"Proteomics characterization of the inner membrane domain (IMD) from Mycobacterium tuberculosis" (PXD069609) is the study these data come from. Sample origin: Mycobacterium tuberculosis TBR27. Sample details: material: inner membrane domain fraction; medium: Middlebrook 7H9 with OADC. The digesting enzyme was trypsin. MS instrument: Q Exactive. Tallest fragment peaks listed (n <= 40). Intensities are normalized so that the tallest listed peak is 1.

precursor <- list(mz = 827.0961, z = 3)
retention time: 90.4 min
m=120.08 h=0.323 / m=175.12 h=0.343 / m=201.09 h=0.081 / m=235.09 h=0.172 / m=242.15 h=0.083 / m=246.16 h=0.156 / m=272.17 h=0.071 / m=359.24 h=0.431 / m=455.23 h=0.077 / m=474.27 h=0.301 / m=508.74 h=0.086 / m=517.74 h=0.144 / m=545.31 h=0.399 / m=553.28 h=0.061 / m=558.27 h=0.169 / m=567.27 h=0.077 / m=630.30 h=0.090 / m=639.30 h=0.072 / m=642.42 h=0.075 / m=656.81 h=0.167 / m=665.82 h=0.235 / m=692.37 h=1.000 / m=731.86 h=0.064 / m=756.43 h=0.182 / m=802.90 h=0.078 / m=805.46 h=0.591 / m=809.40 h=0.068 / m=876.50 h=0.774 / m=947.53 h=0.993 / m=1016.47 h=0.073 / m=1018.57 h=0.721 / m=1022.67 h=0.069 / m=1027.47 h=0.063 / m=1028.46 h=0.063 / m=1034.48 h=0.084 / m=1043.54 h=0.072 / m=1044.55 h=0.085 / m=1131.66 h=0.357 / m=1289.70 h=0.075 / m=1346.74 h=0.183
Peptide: GSRPM(+15.99)M(+15.99)IAGTVGSALAAALFADIAR
Certainty: 99%
Other contenders: none found
Formula: C106H179N31O33S2
Precursor error: -2.3 ppm
Share of listed intensity explained: 83%
Precursor neutral mass: 2478.266 Da
Fragment annotation: 175.12 [y1]; 246.16 [y2]; 359.24 [y3]; 474.27 [y4]; 545.31 [y5]; 692.37 [y6]; 805.46 [y7]; 876.50 [y8]; 947.53 [y9]; 1018.57 [y10]; 1131.66 [y11]; 1346.74 [y14]; 1034.48 [b10]; 517.74 [b10^2+]; 567.27 [b11^2+]; 639.30 [b13^2+]; 1016.47 [b10-H2O]; 508.74 [b10-H2O^2+]; 558.27 [b11-H2O^2+]; 630.30 [b13-H2O^2+]; 665.82 [b14-H2O^2+]; 242.15 [int IAG]; 120.08 [Imm-F]